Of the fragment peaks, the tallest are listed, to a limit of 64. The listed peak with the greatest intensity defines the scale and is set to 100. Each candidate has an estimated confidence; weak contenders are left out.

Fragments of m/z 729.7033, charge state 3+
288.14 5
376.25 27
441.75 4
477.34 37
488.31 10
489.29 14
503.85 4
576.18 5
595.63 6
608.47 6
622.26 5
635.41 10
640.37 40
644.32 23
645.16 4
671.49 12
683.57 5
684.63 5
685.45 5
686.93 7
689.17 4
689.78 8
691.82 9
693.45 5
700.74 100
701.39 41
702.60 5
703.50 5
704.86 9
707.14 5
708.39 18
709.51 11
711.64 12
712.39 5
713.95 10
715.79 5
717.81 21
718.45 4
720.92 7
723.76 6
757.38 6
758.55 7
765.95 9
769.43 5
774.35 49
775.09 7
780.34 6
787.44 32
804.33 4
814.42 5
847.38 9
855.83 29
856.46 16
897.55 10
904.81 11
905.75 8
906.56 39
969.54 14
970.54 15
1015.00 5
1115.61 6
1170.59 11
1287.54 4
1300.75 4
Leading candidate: (+229.16)-NLQDNDDDQLFYTK(+229.16)
Confidence: confident, 99%
Elemental formula: C90[13C]8H149N21[15N]2O33
Monoisotopic mass: 2186.0897 Da
Precursor mass error: -0.8 ppm
Intensity explained: 51%
Backbone bonds with an ion: 6 of 13
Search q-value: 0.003
Observed mass: 2186.088 Da
Termini: one end was not made by the enzyme
Fragment matches:
m/z 700.74: b10++
m/z 774.35: b11++
m/z 640.37: y3+
m/z 906.56: b13++
m/z 477.34: y2+
m/z 787.44: y4+
m/z 855.83: b12++
m/z 376.25: y1+
m/z 644.32: b9++
m/z 635.41: b9-H2O++
m/z 897.55: b13-H2O++
m/z 847.38: b12-H2O++ or b12-NH3++
m/z 691.82: b10-H2O++
m/z 769.43: y4-H2O+
m/z 814.42: b5+
m/z 1287.54: b9+

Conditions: Organism(s): Homo sapiens. Proteins were digested with trypsin. The mass spectrometer used was Orbitrap Fusion Lumos, with CID as the fragmentation method. The fragment scans are low resolution (about ±0.5 m/z).